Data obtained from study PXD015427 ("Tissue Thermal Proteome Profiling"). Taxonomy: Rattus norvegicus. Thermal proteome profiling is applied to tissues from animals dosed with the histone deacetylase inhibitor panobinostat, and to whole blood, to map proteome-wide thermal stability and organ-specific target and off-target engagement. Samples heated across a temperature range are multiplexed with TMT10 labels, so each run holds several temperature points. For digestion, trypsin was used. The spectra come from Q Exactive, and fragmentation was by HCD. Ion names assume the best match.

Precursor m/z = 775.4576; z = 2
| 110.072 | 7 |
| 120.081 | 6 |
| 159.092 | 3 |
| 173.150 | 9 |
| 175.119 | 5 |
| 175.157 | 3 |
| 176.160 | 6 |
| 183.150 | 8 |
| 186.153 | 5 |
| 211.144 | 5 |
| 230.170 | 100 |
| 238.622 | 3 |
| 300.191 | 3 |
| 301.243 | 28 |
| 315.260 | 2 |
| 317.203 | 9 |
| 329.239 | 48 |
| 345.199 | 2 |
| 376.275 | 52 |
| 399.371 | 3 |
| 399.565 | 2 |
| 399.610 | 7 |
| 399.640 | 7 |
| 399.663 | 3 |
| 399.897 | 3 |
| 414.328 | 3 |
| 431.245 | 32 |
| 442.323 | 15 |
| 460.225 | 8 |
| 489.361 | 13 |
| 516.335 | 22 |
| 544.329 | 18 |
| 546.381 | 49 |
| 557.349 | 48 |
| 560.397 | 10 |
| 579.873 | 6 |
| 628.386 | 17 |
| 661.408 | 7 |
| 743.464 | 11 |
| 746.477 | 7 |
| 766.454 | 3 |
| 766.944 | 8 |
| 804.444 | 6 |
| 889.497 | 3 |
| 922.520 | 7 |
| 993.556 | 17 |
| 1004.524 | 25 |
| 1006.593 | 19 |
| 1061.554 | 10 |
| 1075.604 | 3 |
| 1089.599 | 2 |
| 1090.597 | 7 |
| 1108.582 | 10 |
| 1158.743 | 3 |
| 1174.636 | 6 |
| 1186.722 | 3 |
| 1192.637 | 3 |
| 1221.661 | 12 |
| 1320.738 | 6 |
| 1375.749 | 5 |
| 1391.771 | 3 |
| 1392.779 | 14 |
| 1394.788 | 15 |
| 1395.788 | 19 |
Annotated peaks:
376.275 y1
489.361 y2
546.381 y3
661.408 y4
922.520 y6
993.556 y7
1108.582 y8
1221.661 y9
329.239 b1
442.323 b2
557.349 b3
628.386 b4
889.497 b6
1004.524 b7
1061.554 b8
1174.636 b9
301.243 a1
414.328 a2
766.454 prec-H2O 2+
766.944 prec-NH3 2+
120.081 F immonium
230.170 cleaved tag
Ranked matches: {"[TMT6plex]-VIN[Deamidated]AFNDGLK[TMT6plex]": 0.90}
Formula: C65[13C]8H118N14[15N]2O20 | Calculated mass: 1548.8917 Da | Error: +5.7 ppm | Matched intensity: 60% | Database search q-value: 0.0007 | Precursor neutral mass: 1548.901 Da | Stretches of unproven order: F5-N6